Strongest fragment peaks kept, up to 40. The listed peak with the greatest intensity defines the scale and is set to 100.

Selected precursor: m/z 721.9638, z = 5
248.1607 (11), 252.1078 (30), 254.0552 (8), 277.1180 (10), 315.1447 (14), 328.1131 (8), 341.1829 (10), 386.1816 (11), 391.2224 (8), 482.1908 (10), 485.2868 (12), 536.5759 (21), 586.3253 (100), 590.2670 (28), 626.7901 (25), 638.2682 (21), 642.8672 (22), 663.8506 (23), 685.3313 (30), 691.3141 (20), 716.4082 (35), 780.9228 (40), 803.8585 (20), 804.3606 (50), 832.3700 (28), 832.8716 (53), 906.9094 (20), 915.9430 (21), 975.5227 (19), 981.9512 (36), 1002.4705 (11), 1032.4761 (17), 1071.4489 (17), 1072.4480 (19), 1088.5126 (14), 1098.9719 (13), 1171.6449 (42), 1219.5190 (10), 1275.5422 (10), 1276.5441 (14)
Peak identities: 248.1607 y2, 315.1447 b3, 386.1816 b4, 391.2224 y11³⁺, 586.3253 y11²⁺, 642.8672 y12²⁺, 716.4082 y13²⁺, 780.9228 y14²⁺, 915.9430 b17²⁺, 975.5227 y9, 1171.6449 y11
Best candidate: GAWAVSHPNPKEIEAQDSQEFLPVAGNRDTLTK
Match probability: 90%
Modified residues: none; Formula: C158H245N45O52; Explained intensity: 35%; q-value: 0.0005; Protein: Paraneoplastic antigen-like protein 5 (Pnma5, Q5DTT8); Organism: Mus musculus; Observed mass: 3604.783 Da; Order not fixed by the main ion series: G1-W3, V5-D17, S18-Q19, P23-V24, A25-L31, T32-K33

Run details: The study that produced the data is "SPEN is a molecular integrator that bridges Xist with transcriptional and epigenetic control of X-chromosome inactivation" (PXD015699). Species: Mus musculus. Nuclear extracts from 50 million cells, sonication and Benzonase digestion, overnight GFP-trap magnetic agarose immunoprecipitation, five washes. Sample conditions: material: nuclear extract; extract: GFP-trap immunoprecipitate. Proteins were proteolysed with trypsin. How were the spectra acquired? On Q Exactive HF-X, using HCD.